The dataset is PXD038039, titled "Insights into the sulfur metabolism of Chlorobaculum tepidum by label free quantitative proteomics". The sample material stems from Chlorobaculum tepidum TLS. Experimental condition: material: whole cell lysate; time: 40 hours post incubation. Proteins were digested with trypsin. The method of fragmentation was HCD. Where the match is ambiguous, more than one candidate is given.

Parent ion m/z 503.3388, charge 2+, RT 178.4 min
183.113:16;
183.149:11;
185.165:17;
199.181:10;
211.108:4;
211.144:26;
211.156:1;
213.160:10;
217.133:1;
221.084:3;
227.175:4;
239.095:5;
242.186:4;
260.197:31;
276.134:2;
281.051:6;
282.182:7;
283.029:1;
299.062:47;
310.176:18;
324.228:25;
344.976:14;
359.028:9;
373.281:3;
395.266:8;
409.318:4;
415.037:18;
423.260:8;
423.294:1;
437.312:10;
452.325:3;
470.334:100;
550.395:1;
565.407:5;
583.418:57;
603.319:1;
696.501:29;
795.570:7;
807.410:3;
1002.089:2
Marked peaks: {"y4": 470.334, "y5": 583.418, "y2": 260.197, "y6": 696.501, "int(IP)": 211.144, "int(IIP)": 324.228, "b3": 310.176, "int(VI-CO)": 185.165, "a2": 183.113, "int(IP-CO)": 183.149, "int(II-CO)": 199.181, "int(IIPI)": 437.312, "int(VI)": 213.160, "b4": 423.260, "a4": 395.266, "a3": 282.182, "y7": 795.570, "y2-H2O": 242.186, "int(II)": 227.175, "b2": 211.108, "y3": 373.281, "y4-H2O": 452.325, "int(VIIP)": 423.294}
Top hit: (-17.03)-QVVIIPILK
How sure: very high
Mods: cyclisation to pyroglutamate on the N-terminus | Molecular formula: C50H88N10O11 | Calculated mass: 1004.6634 Da | Precursor mass error: -0.4 ppm | Matched intensity: 77% | Bonds covered: 6 of 8 | Source protein: Proline--tRNA ligase (proS, Q8KCD1) | Location: 287-295 | Protein's organism: Chlorobaculum tepidum